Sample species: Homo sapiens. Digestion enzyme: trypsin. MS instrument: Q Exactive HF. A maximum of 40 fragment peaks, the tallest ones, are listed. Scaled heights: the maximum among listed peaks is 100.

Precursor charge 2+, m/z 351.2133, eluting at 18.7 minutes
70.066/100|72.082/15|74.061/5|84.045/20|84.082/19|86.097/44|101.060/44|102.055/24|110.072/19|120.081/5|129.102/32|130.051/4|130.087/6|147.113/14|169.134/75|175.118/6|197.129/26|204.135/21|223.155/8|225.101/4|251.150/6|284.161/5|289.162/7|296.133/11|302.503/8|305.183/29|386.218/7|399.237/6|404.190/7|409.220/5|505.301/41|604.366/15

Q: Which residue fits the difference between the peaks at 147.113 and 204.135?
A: The distance between the peaks is 57.022, which fits the residue mass of glycine (G), 57.021.

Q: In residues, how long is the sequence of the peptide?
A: Its length is 7 residues.

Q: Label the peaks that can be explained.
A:
70.066: Imm-P
72.082: Imm-V
74.061: Imm-T
84.082: Imm-K-NH3
86.097: Imm-L/I
129.102: y1-H2O
130.087: y1-NH3
147.113: y1
169.134: a2
197.129: b2
204.135: y2
284.161: b3
305.183: y3
505.301: y5
604.366: y6

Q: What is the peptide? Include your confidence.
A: PVSLTGK (0.99)

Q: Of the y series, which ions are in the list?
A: y1, y2, y3, y5 and y6.

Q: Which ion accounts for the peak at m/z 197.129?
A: The peak at m/z 197.129 is b2: the first 2 residues (PV), charge 1+.

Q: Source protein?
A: Alpha-2-antiplasmin (SERPINF2, P08697), residues 190 to 196.